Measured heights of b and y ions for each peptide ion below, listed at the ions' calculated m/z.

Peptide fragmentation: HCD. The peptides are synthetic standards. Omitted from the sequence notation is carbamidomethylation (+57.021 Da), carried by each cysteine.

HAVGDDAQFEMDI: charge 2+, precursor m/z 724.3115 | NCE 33
-----
[132.102, 7] = y1;
[209.103, 16] = b2;
[247.129, 34] = y2;
[308.172, 8] = b3;
[333.646, 15] = b7++;
[378.169, 8] = y3;
[397.675, 9] = b8++;
[471.209, 5] = b9++;
[480.220, 9] = b5;
[595.247, 29] = b6;
[666.284, 31] = b7;
[794.343, 100] = b8;
[941.411, 25] = b9;
[1070.454, 41] = b10;
[1201.494, 6] = b11;
[1316.521, 9] = b12
-----

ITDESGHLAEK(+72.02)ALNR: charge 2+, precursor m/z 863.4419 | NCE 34
-----
[175.119, 57] = y1;
[215.139, 13] = b2;
[289.162, 12] = y2;
[473.283, 25] = y4;
[562.315, 27] = y9++;
[634.341, 19] = y11++;
[673.399, 20] = y5;
[698.863, 13] = y12++;
[740.321, 26] = b7;
[756.376, 23] = y13++;
[802.442, 36] = y6;
[806.900, 38] = y14++;
[853.405, 14] = b8;
[873.479, 100] = y7;
[924.442, 16] = b9;
[986.563, 93] = y8;
[1123.622, 25] = y9;
[1180.643, 29] = y10;
[1267.675, 34] = y11;
[1396.718, 17] = y12;
[1511.745, 18] = y13
-----

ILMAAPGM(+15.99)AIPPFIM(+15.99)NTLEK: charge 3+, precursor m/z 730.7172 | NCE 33
-----
[147.113, 20] = y1;
[227.175, 36] = b2;
[276.155, 7] = y2;
[358.216, 6] = b3;
[429.253, 4] = b4;
[500.290, 13] = b5;
[554.789, 15] = y9++;
[603.315, 79] = y10++;
[604.330, 13] = y5;
[654.364, 18] = b7;
[751.365, 9] = y6;
[801.400, 17] = b8;
[864.450, 4] = y7;
[872.437, 24] = b9;
[985.521, 3] = b10;
[1011.518, 5] = y8;
[1108.571, 18] = y9;
[1205.623, 100] = y10
-----

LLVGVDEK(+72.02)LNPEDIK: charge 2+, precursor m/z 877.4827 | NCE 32
-----
[147.113, 33] = y1;
[227.175, 100] = b2;
[260.197, 23] = y2;
[326.244, 7] = b3;
[375.224, 9] = y3;
[383.265, 20] = b4;
[504.266, 3] = y4;
[577.327, 1] = b10++;
[597.361, 1] = b6;
[601.319, 99] = y5;
[686.354, 1] = y11++;
[715.362, 35] = y6;
[726.403, 2] = b7;
[764.399, 6] = y13++;
[820.941, 2] = y14++;
[828.446, 30] = y7;
[926.519, 9] = b8;
[1028.562, 19] = y8;
[1039.603, 2] = b9;
[1157.605, 18] = y9;
[1272.632, 33] = y10;
[1371.700, 6] = y11;
[1428.722, 27] = y12;
[1527.790, 7] = y13
-----

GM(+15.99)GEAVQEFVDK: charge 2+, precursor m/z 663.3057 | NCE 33
-----
[147.113, 83] = y1;
[205.064, 45] = b2;
[262.086, 36] = b3;
[262.140, 30] = y2;
[361.208, 25] = y3;
[508.277, 37] = y4;
[637.319, 29] = y5;
[765.378, 80] = y6;
[864.446, 50] = y7;
[935.483, 71] = y8;
[1064.526, 24] = y9;
[1121.547, 100] = y10
-----

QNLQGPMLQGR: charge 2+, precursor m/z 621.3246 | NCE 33
-----
[175.119, 13] = y1;
[232.140, 11] = y2;
[243.109, 22] = b2;
[351.192, 3] = y6++;
[356.193, 14] = b3;
[360.199, 13] = y3;
[379.703, 1] = y7++;
[443.732, 1] = y8++;
[473.283, 11] = y4;
[484.251, 1] = b4;
[500.274, 1] = y9++;
[541.273, 1] = b5;
[604.324, 6] = y5;
[701.376, 35] = y6;
[758.398, 100] = y7;
[886.456, 42] = y8;
[999.540, 31] = y9;
[1113.583, 6] = y10
-----

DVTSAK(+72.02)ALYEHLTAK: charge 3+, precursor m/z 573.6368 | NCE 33
-----
[147.113, 83] = y1;
[215.103, 72] = b2;
[218.150, 23] = y2;
[316.150, 11] = b3;
[319.198, 26] = y3;
[569.341, 43] = y5;
[623.346, 19] = y10++;
[658.864, 28] = y11++;
[698.383, 33] = y6;
[702.380, 16] = y12++;
[752.904, 14] = y13++;
[861.446, 78] = y7;
[974.531, 64] = y8;
[1045.568, 100] = y9;
[1245.684, 17] = y10
-----

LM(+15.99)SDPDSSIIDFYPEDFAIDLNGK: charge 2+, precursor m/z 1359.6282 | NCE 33
-----
[147.113, 12] = y1;
[204.134, 21] = y2;
[261.127, 47] = b2;
[318.177, 42] = y3;
[348.159, 8] = b3;
[431.261, 40] = y4;
[463.186, 38] = b4;
[546.288, 67] = y5;
[560.238, 43] = b5;
[659.372, 29] = y6;
[675.265, 19] = b6;
[730.409, 32] = y7;
[762.297, 8] = b7;
[849.329, 14] = b8;
[877.478, 30] = y8;
[992.505, 10] = y9;
[1218.600, 100] = y11;
[1381.663, 17] = y12;
[1643.759, 8] = y14
-----

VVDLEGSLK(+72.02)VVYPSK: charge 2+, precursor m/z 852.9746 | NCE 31
-----
[147.113, 25] = y1;
[199.144, 25] = b2;
[234.145, 21] = y2;
[314.171, 47] = b3;
[331.198, 100] = y3;
[494.261, 32] = y4;
[503.303, 1] = y8++;
[593.329, 19] = y5;
[606.348, 6] = b11++;
[692.398, 18] = y6;
[700.351, 1] = b7;
[803.440, 16] = y14++;
[892.514, 23] = y7;
[1013.551, 6] = b9;
[1092.630, 11] = y9;
[1149.651, 30] = y10;
[1211.688, 3] = b11;
[1278.694, 25] = y11;
[1391.778, 12] = y12;
[1506.805, 11] = y13
-----

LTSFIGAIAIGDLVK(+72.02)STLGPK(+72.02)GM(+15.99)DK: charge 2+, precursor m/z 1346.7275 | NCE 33
-----
[147.113, 20] = y1;
[215.139, 27] = b2;
[262.140, 14] = y2;
[302.171, 16] = b3;
[409.175, 11] = y3;
[449.239, 12] = b4;
[466.197, 41] = y4;
[619.345, 13] = b6;
[690.382, 16] = b7;
[763.365, 60] = y6;
[820.387, 100] = y7;
[933.471, 34] = y8;
[1121.551, 38] = y10;
[1321.667, 21] = y11;
[1705.868, 12] = y15;
[1818.952, 14] = y16
-----